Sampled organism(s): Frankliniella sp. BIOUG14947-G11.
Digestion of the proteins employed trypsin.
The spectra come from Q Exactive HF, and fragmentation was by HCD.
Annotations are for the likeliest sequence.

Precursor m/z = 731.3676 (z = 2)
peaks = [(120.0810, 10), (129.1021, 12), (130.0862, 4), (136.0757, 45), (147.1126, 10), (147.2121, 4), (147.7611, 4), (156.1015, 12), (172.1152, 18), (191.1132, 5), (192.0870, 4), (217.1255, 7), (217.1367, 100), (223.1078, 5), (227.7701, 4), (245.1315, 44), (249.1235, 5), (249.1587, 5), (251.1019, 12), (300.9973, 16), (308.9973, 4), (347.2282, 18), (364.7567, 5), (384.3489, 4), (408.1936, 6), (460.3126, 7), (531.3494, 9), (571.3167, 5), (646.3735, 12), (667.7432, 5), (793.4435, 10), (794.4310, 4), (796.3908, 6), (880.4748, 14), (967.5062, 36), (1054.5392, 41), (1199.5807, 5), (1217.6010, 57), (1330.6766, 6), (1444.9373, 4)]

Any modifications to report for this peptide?
Yes. Modification(s): lactylation on K11.

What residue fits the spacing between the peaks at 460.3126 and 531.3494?
The match is alanine (A): gap 71.0368, residue mass 71.0371.

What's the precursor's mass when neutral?
The value is 1460.721 Da, the product of (m/z − 1.00728) and 2.

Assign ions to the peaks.
147.1126 -> y1; 347.2282 -> y2; 460.3126 -> y3; 531.3494 -> y4; 646.3735 -> y5; 793.4435 -> y6; 880.4748 -> y7; 967.5062 -> y8; 1054.5392 -> y9; 1217.6010 -> y10; 1330.6766 -> y11; 245.1315 -> b2; 408.1936 -> b3; 129.1021 -> y1-H2O; 130.0862 -> y1-NH3; 1199.5807 -> y10-H2O; 217.1367 -> a2; 223.1078 -> int YS-CO; 251.1019 -> int YS; 120.0810 -> F immonium; 136.0757 -> Y immonium

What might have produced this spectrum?
MLYSSSFDALK[Lactyl]K
Estimated probability: 90%

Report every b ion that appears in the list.
b2 and b3.

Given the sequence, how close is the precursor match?
That is an error of -1.0 ppm, since the calculated m/z is 731.3683.

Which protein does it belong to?
Cofilin/actin-depolymerizing factor homolog (LOC113216673, A0A9C6TP80, Frankliniella occidentalis), residues 105 to 116; the same sequence is also encoded elsewhere (other genes: 1).

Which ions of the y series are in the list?
y1, y2, y3, y4, y5, y6, y7, y8, y9, y10 and y11.